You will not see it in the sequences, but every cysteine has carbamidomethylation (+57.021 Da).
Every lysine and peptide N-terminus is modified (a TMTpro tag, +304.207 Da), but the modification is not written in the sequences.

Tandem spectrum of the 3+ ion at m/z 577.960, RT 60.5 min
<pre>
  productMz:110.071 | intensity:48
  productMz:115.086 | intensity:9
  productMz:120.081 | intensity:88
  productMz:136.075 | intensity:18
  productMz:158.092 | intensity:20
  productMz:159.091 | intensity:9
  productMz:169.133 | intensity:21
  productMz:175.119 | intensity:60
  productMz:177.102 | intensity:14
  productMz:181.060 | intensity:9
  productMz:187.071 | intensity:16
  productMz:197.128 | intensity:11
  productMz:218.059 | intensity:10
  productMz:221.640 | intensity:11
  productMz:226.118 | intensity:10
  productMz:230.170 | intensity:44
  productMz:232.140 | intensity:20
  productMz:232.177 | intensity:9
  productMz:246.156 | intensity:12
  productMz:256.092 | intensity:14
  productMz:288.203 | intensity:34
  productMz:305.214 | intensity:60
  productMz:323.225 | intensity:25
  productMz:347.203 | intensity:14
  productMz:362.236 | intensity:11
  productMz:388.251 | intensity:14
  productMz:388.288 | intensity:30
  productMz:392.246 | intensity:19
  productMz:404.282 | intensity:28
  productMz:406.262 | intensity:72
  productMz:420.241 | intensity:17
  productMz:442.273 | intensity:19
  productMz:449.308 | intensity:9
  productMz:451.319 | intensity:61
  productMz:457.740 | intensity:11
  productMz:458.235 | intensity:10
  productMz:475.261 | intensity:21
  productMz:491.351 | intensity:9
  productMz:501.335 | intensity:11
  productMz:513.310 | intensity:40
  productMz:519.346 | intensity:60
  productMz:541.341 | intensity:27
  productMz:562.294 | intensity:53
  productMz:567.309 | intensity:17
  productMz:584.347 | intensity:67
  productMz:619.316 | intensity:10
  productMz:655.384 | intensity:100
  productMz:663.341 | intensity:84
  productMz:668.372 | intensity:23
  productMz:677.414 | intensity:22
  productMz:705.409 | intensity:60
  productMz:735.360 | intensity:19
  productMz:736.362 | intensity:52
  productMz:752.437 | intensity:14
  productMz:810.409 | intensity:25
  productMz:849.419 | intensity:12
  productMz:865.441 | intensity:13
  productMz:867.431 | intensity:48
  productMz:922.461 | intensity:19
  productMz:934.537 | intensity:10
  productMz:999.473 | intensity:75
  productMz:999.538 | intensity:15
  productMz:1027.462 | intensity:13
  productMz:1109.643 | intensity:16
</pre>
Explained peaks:
120.081 → immonium F
158.092 → y1-NH3+
175.119 → y1+
246.156 → y2+
305.214 → whole tag
347.203 → y3+
406.262 → b1+
458.235 → y4-NH3+
475.261 → y4+
491.351 → a2+
501.335 → b2-H2O+
519.346 → b2+
562.294 → y5+
663.341 → y6+
677.414 → a4+
705.409 → b4+
810.409 → y7+
849.419 → y8-H2O+
865.441 → b5+
867.431 → y8+
922.461 → b6+
1027.462 → y9+
Candidate sequences:
1. TLGECGFTSQTAR (99%)
Molecular formula: C66[13C]7H119N19[15N]2O25S
Theoretical neutral mass: 1730.8582 Da
Share of listed intensity explained: 43%
Bonds covered: 11 of 12
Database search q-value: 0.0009
Protein match: Elongin-B (Elob, P62869)
Species: Mus musculus
Order not shown by the fragments: G3-E4

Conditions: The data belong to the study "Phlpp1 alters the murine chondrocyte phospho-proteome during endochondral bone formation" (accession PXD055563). Biological source: Mus musculus. The sample: material: chondrocytes; extract: total protein (unenriched); fraction: 01. Digestion was done with trypsin. Acquisition was done on Orbitrap Fusion Lumos.